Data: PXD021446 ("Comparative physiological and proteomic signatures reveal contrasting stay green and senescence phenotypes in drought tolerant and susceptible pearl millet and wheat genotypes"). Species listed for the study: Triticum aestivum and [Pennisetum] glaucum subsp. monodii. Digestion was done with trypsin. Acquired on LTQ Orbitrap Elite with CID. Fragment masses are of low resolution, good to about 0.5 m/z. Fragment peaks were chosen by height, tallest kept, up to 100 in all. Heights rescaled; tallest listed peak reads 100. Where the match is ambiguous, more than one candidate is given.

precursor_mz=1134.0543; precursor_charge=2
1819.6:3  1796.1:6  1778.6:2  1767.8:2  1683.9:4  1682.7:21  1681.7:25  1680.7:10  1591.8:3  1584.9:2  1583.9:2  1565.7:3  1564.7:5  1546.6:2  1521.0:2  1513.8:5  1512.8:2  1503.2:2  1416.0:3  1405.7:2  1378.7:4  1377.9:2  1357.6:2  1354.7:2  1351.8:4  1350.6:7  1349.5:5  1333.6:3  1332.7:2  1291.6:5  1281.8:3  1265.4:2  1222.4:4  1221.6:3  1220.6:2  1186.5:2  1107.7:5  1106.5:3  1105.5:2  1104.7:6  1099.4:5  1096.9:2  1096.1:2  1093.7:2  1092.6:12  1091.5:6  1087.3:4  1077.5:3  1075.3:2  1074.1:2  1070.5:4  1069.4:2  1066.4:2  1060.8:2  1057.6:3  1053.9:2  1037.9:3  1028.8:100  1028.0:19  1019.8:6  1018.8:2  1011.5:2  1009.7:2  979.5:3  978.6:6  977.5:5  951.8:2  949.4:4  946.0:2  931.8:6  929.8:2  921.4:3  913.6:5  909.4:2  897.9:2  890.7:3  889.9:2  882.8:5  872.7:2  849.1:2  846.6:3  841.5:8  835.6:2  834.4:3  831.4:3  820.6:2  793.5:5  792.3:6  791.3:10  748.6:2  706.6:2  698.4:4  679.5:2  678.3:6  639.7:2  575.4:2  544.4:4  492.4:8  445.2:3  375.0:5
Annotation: y5 (678.3), y6 +L (791.3), y8 +SV (977.5), y9 +E (1106.5), y10 +D (1221.6), y14 (1680.7), y15++ +N (897.9), y17++ +PY (1028.0), y18++ +V (1077.5), a4 (445.2), y5 M+1 (679.5)
Likeliest peptide: LVPYNPAYQDESVLWTESR, probability 99%
PTMs: none | Elemental formula: C103H151N25O33 | Error: +1.5 ppm | Share of listed intensity explained: 13% | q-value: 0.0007 | Order not shown by the fragments: P3-Y4, P6-Q9, S12-V13, W15-R19